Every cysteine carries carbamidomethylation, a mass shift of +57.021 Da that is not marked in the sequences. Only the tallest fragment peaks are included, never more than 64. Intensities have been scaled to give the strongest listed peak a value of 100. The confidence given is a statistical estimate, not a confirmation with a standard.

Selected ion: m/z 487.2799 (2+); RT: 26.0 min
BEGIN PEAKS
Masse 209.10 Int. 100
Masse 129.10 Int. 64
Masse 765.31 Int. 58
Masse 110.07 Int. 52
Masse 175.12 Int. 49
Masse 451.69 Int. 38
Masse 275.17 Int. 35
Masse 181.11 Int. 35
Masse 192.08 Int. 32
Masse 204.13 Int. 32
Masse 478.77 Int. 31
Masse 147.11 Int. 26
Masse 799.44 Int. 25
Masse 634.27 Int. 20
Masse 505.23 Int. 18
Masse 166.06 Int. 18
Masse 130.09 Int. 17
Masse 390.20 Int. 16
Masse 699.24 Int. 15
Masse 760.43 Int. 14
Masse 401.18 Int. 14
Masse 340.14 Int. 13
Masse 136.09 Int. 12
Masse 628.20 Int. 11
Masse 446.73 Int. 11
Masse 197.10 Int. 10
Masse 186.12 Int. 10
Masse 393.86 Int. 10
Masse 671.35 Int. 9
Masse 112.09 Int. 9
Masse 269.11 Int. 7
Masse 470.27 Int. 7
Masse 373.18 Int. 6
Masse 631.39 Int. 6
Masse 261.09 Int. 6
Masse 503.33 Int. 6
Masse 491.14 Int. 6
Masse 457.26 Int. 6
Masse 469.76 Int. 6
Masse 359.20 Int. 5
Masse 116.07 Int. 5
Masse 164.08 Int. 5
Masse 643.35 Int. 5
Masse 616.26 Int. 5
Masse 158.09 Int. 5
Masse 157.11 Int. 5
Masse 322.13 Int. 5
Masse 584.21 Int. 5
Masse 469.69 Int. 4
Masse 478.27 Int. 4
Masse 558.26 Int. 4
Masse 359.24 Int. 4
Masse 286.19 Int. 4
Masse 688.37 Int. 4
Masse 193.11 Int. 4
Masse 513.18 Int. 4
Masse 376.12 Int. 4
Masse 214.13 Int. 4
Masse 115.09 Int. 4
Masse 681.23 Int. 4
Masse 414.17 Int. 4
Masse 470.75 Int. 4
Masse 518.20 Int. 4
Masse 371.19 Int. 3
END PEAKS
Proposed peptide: GREQSLKR (secure)
Modified residues: none; Calculated mass: 972.5465 Da; Mass error: -1.3 ppm; Bonds covered: 6 of 7; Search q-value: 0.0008; Order not fixed by the main ion series: G1-R2
What each peak is:
mz,ion
175.12,y1
478.77,prec-NH3^2
799.44,b7
760.43,y6
197.10,b2-NH3
671.35,b6
112.09,immonium R-NH3
631.39,y5
503.33,y4
643.35,a6
158.09,y1-NH3
157.11,y1-H2O
478.27,prec-H2O^2
558.26,b5
286.19,y2-NH3
214.13,b2
Probable second peptide in the scan: AHMEDDAGK (2+), giving y1 147.11, y2 204.13, b2 209.10, y3 275.17, b3 340.14, y4 390.20, y5 505.23, b5 584.21, y6 634.27, b6 699.24, y7 765.31

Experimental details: Peptides were generated by digestion with trypsin. Spectra were acquired by HCD fragmentation; the instrument was Orbitrap Exploris 480.